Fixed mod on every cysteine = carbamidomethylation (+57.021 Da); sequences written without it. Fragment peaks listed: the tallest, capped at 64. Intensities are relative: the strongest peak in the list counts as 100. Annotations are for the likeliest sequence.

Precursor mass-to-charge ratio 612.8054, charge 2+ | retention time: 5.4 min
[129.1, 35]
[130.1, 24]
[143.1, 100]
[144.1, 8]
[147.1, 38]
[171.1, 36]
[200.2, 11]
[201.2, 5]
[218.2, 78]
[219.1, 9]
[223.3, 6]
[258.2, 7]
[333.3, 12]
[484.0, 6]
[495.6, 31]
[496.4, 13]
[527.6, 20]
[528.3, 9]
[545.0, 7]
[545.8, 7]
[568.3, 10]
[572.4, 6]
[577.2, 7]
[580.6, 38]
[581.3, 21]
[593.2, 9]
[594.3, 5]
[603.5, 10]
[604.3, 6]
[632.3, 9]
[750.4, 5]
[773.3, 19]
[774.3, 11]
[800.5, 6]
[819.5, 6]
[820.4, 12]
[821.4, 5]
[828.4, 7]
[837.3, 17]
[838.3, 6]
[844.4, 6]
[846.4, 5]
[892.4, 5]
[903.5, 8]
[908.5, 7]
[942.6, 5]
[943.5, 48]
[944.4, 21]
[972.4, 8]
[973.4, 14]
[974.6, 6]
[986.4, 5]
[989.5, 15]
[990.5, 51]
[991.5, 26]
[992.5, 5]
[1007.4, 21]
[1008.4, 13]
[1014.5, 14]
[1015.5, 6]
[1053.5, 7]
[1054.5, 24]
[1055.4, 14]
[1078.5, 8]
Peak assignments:
- 147.1: y1+ +K
- 218.2: y2+ +A
- 333.3: y3+ +N(deam)
- 593.2: y5+ +PY
- 820.4: y7+ +AR
- 1054.5: y9+ +SM(ox)
- 577.2: y10++ +V
- 171.1: b2+ +AV
- 258.2: b3+ +S
- 632.3: b6+ +M(ox)AR
- 892.4: b8+ +PY
- 1007.4: b9+ +N(deam)
- 1078.5: b10+ +A
- 129.1: y1-H2O+
- 200.2: y2-H2O+
- 568.3: y10-H2O++
- 989.5: b9-H2O+
- 143.1: a2+
- 821.4: y7+ isotope
- 1008.4: b9+ isotope
- 1055.4: y9+ isotope
Leading candidate: AVSM(ox)ARPYN(deam)AK
ID confidence: 0.99
Molecular formula: C52H85N15O17S; Calculated mass: 1223.5969 Da; Matched intensity: 46%; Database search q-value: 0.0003; From protein: Universal stress protein A (uspA, P0AED2); Location: 23-33; Organism: Escherichia coli; Order taken from the database: A5-R6, P7-Y8

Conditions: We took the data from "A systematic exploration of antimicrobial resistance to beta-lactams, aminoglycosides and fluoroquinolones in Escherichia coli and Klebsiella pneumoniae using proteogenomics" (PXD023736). This one is from Escherichia coli. Sample conditions: material: cell pellet; medium: Mueller-Hinton II broth; time: overnight culture. Proteolysis: trypsin. Fragmentation by HCD; spectra measured on Orbitrap Fusion Lumos. MS2 resolution: low (0.5 m/z tolerance).